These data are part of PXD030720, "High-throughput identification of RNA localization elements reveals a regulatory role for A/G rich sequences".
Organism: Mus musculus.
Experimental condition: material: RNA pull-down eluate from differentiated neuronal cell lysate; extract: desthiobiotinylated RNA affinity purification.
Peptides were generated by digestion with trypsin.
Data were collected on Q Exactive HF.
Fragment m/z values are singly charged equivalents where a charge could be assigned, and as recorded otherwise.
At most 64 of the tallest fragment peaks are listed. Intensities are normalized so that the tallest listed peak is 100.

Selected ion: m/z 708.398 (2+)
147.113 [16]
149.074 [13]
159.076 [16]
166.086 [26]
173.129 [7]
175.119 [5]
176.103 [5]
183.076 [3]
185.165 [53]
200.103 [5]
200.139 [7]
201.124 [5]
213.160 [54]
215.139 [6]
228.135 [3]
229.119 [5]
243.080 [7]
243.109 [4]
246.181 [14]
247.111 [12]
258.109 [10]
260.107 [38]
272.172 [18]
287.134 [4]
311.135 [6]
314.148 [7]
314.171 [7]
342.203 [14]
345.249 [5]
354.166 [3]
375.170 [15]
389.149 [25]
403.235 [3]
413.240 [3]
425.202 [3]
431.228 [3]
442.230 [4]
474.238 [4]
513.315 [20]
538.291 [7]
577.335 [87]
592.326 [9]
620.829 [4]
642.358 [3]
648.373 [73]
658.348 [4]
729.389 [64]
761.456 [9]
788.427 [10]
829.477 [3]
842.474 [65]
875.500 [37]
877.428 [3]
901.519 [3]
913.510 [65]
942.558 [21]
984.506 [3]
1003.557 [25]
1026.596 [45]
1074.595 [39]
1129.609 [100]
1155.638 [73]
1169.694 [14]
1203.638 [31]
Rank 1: LVEAQNIAPSFVK
Confidence: confident
Modifications: none; Formula: C65H106N16O19; Share of listed intensity explained: 37%; From protein: ATP-dependent zinc metalloprotease YME1L1 (Yme1l1, O88967); Residues: 167-179; Organism: Mus musculus
Explained peaks: y1 147.113, a2 185.165, b2 213.160, y2 246.181, int. AQN 314.148, b3 342.203, b4 413.240, int. PSFV 431.228, y5 577.335, y6 648.373, y7 761.456, y8 875.500, y9 1003.557, y10 1074.595, y11 1203.638